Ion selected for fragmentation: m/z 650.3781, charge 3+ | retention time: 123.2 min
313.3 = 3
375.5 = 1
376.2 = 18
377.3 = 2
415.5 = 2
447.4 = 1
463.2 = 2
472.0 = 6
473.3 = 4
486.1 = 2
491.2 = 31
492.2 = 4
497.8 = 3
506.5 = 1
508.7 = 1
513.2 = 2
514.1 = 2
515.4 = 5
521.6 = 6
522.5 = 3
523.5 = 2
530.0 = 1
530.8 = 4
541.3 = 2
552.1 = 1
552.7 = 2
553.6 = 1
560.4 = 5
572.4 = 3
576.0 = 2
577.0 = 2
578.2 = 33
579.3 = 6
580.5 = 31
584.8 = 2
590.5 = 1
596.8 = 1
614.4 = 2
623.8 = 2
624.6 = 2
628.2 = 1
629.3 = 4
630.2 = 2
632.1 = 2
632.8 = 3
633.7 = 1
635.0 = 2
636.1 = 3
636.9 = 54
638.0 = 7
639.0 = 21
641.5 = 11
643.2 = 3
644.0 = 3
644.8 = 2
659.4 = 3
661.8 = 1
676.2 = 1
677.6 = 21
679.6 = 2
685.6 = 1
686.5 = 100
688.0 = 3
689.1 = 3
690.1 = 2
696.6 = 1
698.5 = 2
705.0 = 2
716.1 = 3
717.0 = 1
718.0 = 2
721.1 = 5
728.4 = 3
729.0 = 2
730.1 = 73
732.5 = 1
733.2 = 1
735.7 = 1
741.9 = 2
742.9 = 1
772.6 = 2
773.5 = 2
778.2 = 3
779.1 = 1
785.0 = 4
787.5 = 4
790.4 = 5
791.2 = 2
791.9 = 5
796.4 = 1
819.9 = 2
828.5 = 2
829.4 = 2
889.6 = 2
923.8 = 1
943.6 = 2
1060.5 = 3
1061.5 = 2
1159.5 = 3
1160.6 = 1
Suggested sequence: [+229.1629]-VVTDETSVVLVSDK[+229.1629]
Conf.: 99%
Formula: C80[13C]8H151N17[15N]2O29; Mass error: -0.5 ppm; Share of listed intensity explained: 64%; Order taken from the database: V1-V8
Interpreted peaks: 376.2 [y1+], 377.3 [y1+ M+1], 491.2 [y2+], 492.2 [y2+ M+1], 530.8 [b8++], 578.2 [y3+], 579.3 [y3+ M+1], 580.5 [b9++], 636.9 [b10++], 677.6 [b11-H2O++], 686.5 [b11++], 730.1 [b12++], 787.5 [b13++], 790.4 [y5+], 791.2 [y5+ M+1], 889.6 [y6+], 1060.5 [b8+], 1061.5 [b8+ M+1]

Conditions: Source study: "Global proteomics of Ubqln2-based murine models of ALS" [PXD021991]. Organisms in this study: Homo sapiens and Mus musculus. Enzyme: trypsin. Peptide fragmentation: CID. Expect fragment mass errors of up to 0.5 m/z.